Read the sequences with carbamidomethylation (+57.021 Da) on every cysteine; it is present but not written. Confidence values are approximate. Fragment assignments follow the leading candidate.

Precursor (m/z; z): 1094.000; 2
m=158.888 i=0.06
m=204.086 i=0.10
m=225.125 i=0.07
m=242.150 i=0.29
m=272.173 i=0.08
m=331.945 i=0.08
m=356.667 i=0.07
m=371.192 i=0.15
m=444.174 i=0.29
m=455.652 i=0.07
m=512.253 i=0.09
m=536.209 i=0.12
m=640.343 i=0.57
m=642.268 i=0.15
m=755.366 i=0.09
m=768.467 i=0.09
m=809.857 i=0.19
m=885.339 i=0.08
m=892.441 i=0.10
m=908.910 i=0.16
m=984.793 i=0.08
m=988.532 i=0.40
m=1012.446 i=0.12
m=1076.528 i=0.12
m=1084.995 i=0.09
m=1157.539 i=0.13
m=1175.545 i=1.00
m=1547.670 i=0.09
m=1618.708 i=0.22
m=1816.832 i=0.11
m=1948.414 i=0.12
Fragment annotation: 640.343 = y6, 755.366 = y7, 1175.545 = y11, 1618.708 = y16, 809.857 = y16++, 1816.832 = y18, 908.910 = y18++, 242.150 = b2, 371.192 = b3, 1012.446 = b10, 1547.670 = b15, 1157.539 = y11-H2O, 225.125 = b2-NH3, 1084.995 = precursor-H2O++, 444.174 = int. PSSGD, 536.209 = int. PGEHD
Call: LQEPTPSSGDPGEHDPASTHK
Est. probability: 90%
Elemental formula: C91H139N27O36
Calculated monoisotopic mass: 2185.9876 Da
Intensity explained: 69%
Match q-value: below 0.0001
From protein: E3 ubiquitin/ISG15 ligase TRIM25 (TRIM25, Q14258)
Protein positions: 355-375
Precursor neutral mass: 2185.985 Da
Residues the ladder does not order: L1-Q2, P4-T5, P6-D10, P11-H14, P16-K21

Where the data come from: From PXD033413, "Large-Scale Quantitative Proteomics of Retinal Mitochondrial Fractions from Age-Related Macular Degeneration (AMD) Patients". Species of origin: Homo sapiens. The sample: material: retinal pigment epithelium, organelle-enriched fraction; clinical group: no AMD (Minnesota Grading System stage 1). The peptides result from digestion with trypsin. Data were collected on Orbitrap Fusion Lumos.